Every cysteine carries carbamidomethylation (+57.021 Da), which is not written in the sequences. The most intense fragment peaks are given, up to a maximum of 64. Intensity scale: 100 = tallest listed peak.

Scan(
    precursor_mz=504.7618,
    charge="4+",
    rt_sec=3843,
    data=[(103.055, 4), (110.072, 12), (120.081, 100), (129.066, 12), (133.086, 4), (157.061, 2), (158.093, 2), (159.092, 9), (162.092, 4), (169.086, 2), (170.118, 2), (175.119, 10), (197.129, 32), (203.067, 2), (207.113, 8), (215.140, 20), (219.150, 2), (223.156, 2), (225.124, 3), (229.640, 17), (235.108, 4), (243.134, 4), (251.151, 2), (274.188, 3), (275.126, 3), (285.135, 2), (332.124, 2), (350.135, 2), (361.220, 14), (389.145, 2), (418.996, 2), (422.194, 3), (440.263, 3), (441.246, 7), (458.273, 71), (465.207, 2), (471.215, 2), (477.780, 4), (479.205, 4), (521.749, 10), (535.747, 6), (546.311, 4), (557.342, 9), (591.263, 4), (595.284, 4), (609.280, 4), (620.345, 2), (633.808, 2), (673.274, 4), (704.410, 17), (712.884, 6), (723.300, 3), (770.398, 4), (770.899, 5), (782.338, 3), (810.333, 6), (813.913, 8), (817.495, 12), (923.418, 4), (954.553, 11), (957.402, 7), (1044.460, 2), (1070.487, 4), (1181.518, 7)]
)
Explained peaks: y1 +R 175.119, y2 +V 274.188, y3 +S 361.220, y4 +P 458.273, y4²⁺ 229.640, y5 +V 557.342, y6 +F 704.410, y7 +I 817.495, y8 +H 954.553, y8²⁺ 477.780, y9²⁺ +H 546.311, y11²⁺ +WF 712.884, y12²⁺ +D 770.398, y13²⁺ +S 813.913, b2 +EI 243.134, y1-NH3 158.093, y4-H2O 440.263, y4-NH3 441.246, b2-H2O 225.124, b8-H2O 1044.460, b9-H2O 1181.518, b9-H2O²⁺ 591.263, a2 215.140, VP internal 197.129, SD internal 203.067, FS-CO internal 207.113, HI-CO internal 223.156, FS internal 235.108, HI internal 251.151, HH internal 275.126, FH internal 285.135, FSD-H2O internal 332.124, FSD internal 350.135, SDW internal 389.145, FHH internal 422.194, WFH internal 471.215, immonium H 110.072, immonium F 120.081, immonium W 159.092, y12²⁺ M+1 770.899
Shortlist: {"EIFSDWFHHIFVPSVR": "confident, 99%"}
Formula: C98H134N24O23
Monoisotopic mass: 2015.0054 Da
Bonds covered: 13 of 15
Protein match: Jerky protein homolog (JRK, O75564)
Measured neutral mass: 2015.018 Da
Residues the ladder does not order: E1-I2, W6-F7

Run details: Biological source: Homo sapiens. Sample details: strain: HEK293; material: cells; fraction: 10. Protease: trypsin. Fragmentation type: HCD.